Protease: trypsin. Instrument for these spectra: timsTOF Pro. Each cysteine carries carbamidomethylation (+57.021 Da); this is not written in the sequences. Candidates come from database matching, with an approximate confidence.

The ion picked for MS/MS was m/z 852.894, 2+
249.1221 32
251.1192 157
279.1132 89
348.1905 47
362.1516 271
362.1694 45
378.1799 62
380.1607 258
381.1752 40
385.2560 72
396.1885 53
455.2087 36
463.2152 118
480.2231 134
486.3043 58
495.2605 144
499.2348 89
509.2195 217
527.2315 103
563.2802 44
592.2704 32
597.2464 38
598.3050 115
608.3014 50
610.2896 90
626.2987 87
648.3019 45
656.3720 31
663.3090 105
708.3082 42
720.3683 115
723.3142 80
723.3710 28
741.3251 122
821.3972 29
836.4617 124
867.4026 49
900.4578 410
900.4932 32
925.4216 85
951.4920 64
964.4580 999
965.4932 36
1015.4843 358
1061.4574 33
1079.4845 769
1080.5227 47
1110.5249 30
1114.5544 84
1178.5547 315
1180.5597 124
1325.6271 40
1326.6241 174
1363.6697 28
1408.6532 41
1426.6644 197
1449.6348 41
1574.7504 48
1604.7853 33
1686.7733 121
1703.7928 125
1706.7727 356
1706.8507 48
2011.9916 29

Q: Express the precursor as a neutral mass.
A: 1703.773 Da, obtained as 2 × (m/z − 1.00728).

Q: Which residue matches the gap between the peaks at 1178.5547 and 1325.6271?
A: The separation is 147.0724, consistent with phenylalanine (F) at residue mass 147.0684.

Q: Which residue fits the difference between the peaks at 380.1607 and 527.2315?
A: With a residue mass of 147.0684, phenylalanine (F) matches the gap of 147.0708.

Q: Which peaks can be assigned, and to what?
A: y3 +PLR (385.2560), y4 +T (486.3043), y6 +SM[Oxidation] (720.3683), y7 +M[Oxidation] (867.4026), y8 +P (964.4580), y9 +D (1079.4845), y10 +V (1178.5547), y11 +F (1325.6271), y11(2+) (663.3090), y12 +T (1426.6644), b2 +MF (279.1132), b3 +T (380.1607), b4 +F (527.2315), b5 +V (626.2987), b6 +D (741.3251), y6-CH4SO (656.3720), y8-CH4SO (900.4578), y9-CH4SO (1015.4843), y9-H2O (1061.4574), y10-CH4SO (1114.5544), y12-H2O (1408.6532), b3-H2O (362.1516), b4-H2O (509.2195), b6-H2O (723.3142), a2 (251.1192), a4 (499.2348), a5 (598.3050), int(FT) (249.1221), int(TFV) (348.1905), int(FVD) (362.1694), int(FTF-H2O) (378.1799), int(FTF) (396.1885), int(TFVD) (463.2152), int(FTFV) (495.2605)

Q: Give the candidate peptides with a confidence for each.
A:
#1 MFTFVDPM[Oxidation]SM[Oxidation]TPLR 0.99

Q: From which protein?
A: Zona pellucida sperm-binding protein 4 (LOC106573520, A0A1S3MLW1, Salmo salar), residues 457 to 470; the same sequence is also encoded elsewhere (other genes: 1).